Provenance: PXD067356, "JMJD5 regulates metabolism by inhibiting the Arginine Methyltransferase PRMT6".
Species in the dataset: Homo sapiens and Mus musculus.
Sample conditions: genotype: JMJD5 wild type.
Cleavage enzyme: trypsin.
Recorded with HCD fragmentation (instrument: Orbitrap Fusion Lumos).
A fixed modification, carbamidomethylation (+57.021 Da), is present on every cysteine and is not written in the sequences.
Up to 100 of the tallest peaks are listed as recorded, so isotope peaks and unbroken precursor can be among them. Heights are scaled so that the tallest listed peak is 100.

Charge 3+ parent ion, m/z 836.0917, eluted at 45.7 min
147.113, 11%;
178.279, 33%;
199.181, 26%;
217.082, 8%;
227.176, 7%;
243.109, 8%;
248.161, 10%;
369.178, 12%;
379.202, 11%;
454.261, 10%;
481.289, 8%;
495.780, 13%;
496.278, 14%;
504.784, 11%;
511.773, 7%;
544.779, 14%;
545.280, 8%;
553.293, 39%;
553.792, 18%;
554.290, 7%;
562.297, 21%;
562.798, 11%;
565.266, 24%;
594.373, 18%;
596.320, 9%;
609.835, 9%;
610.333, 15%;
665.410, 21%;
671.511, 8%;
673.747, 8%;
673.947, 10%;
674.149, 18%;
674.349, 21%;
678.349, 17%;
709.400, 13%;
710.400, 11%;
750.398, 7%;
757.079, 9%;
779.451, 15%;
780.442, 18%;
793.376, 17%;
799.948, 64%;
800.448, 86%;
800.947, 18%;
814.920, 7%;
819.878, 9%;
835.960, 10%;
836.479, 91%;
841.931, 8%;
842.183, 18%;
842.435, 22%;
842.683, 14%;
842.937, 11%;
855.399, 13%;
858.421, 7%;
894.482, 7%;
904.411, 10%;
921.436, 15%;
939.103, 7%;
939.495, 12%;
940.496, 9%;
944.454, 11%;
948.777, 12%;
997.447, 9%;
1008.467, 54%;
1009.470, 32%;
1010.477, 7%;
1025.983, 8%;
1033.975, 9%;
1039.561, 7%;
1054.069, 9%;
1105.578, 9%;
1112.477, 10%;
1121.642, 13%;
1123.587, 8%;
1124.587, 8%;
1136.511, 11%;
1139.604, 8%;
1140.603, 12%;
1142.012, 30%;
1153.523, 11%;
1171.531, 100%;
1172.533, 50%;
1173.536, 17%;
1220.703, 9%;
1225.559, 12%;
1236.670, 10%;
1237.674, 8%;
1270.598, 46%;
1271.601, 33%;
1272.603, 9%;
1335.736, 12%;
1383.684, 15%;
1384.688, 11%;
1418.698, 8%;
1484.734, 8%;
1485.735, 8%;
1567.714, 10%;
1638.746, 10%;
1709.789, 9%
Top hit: DPRNLLANQTLVYSQDLGEMTK
How sure: almost certain
Lower-ranked matches: -
Modifications: none; Calculated mass: 2505.2533 Da; Matched intensity: 47%; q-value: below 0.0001; Protein's organism: Homo sapiens; Residues the ladder does not order: D1-L5, G18-E19
Identified fragments: 147.113 is y1 | 248.161 is y2 | 379.202 is y3 | 481.289 is internal-PRNL | 511.773 is b9 2+ | 553.293 is b10-H2O 2+ | 553.792 is b10-H2O 2+ iso1 | 554.290 is b10-H2O 2+ iso2 | 562.297 is b10 2+ | 562.798 is b10 2+ iso1 | 565.266 is y5 | 594.373 is internal-PRNLL | 596.320 is b5 | 609.835 is b11-H2O 2+ | 665.410 is internal-PRNLLA | 678.349 is y6 | 709.400 is b6 | 710.400 is b6 iso1 | 780.442 is b7 | 793.376 is y7 | 894.482 is b8 | 904.411 is y8-NH3 | 921.436 is y8 | 1008.467 is y9 | 1009.470 is y9 iso1 | 1010.477 is y9 iso2 | 1105.578 is b10-H2O | 1123.587 is b10 | 1124.587 is b10 iso1 | 1153.523 is y10-H2O | 1171.531 is y10 | 1172.533 is y10 iso1 | 1173.536 is y10 iso2 | 1236.670 is b11 | 1237.674 is b11 iso1 | 1270.598 is y11 | 1271.601 is y11 iso1 | 1272.603 is y11 iso2 | 1335.736 is b12 | 1383.684 is y12 | 1384.688 is y12 iso1 | 1484.734 is y13 | 1485.735 is y13 iso1